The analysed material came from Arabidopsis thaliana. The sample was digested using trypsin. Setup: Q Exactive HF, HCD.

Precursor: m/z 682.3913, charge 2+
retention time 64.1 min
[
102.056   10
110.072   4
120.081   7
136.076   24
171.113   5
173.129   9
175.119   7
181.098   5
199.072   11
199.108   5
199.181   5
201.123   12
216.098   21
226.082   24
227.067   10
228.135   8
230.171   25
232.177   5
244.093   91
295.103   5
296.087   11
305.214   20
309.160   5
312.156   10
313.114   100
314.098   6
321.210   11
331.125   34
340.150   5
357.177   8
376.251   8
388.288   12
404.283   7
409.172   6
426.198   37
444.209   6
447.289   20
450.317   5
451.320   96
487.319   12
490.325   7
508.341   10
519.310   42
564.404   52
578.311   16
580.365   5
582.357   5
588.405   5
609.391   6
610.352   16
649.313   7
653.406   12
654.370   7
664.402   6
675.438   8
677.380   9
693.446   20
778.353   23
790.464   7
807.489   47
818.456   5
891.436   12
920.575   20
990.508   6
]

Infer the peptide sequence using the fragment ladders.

The 2+ precursor ion, m/z 682.3913, has neutral mass 1362.768 Da.

y-ion ladder, read starting at the C-terminus, from H2O plus a proton (19.018):
y1 451.320: +432.302 = K(+304.21)
y2 564.404: +113.084 = L/I
y3 693.446: +129.042 = E
y4 807.489: +114.043 = N
y5 920.575: +113.086 = L/I
Intact peptide (MH+) less the final y ion: 443.20 = a gap (residues unknown)

b-ion series, N-terminus onward, starting at 1.007 (a proton):
b2 244.093: +243.086 = maybe D + Q, or E + N, or G + W; order not shown
b3 331.125: +87.032 = S
b4 444.209: +113.084 = L/I

What the steps support is [243.086]SLLNELK[TMTpro]; they leave the rest open. L = Leu or Ile.

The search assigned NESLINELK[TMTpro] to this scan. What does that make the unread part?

243.086: NE, 243.086 by calculation
Total: 1362.768 Da calculated, 1362.768 Da from the precursor.

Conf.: confident, 99%
Explained peaks: 313.114 = b3-H2O, 451.320 = y1, 244.093 = b2, 564.404 = y2, 807.489 = y4, 426.198 = b4-H2O, 331.125 = b3, 226.082 = b2-H2O, 216.098 = a2, 920.575 = y5, 693.446 = y3, 305.214 = cleaved tag, 201.123 = int SL, 102.056 = Imm-E, 227.067 = b2-NH3, 173.129 = int SL-CO, 675.438 = y3-H2O, 357.177 = int INE, 228.135 = int IN, 790.464 = y4-NH3, 314.098 = b3-NH3, 444.209 = b4